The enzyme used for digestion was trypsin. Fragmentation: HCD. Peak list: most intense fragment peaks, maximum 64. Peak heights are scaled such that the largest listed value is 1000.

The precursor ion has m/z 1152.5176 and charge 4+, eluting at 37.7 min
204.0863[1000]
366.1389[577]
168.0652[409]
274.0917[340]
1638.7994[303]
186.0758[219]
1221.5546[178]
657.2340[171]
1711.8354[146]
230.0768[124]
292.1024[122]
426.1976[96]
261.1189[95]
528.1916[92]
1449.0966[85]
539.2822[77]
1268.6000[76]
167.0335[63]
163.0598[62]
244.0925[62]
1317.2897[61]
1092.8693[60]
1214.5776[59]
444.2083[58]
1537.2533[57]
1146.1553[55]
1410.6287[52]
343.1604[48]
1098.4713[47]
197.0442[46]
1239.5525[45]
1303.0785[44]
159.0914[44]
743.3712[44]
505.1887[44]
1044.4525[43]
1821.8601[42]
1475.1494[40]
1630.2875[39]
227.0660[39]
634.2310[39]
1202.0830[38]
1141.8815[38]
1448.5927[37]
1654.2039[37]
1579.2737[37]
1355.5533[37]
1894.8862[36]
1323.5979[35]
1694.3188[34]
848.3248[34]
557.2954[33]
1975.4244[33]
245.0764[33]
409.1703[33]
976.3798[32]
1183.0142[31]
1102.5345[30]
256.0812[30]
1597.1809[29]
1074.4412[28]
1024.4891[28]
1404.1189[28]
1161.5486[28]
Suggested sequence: unidentified
Observed mass: 4606.041 Da